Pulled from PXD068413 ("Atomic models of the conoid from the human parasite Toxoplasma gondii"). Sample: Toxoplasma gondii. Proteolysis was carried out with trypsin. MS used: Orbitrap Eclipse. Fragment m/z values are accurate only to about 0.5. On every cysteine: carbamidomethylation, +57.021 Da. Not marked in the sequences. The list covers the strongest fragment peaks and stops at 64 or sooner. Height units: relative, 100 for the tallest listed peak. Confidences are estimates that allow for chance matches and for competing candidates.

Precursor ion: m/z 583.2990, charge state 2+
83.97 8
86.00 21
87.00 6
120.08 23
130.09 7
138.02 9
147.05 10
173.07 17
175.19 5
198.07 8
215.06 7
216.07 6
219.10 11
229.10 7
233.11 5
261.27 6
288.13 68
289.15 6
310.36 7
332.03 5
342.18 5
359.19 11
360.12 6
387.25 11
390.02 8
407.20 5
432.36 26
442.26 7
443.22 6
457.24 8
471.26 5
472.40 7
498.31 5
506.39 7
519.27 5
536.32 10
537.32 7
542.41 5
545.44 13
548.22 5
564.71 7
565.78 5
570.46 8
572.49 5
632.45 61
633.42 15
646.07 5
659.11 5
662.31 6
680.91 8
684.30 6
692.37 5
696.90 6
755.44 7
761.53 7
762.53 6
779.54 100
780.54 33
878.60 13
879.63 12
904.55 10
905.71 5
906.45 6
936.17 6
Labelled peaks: imm(L/I) at 86.00; imm(F) at 120.08; b2 at 173.07; y1 at 175.19; b3 at 288.13; a4 at 359.19; b4 at 387.25; y4 at 432.36; y5 at 545.44; y6 at 632.45; y6+i at 633.42; y7-H2O at 761.53; y7 at 779.54; y7+i at 780.54; y8 at 878.60
ID: DGDVFSLGSLR
Conf.: 0.99
Modified residues: none
Precursor mass error: +5.1 ppm
Bonds covered: 7 of 10
Protein: hydroxyacylglutathione hydrolase (TGME49_281630, S8GP63)
Residues: 283-293
Protein's organism: Toxoplasma gondii
Neutral mass: 1164.583 Da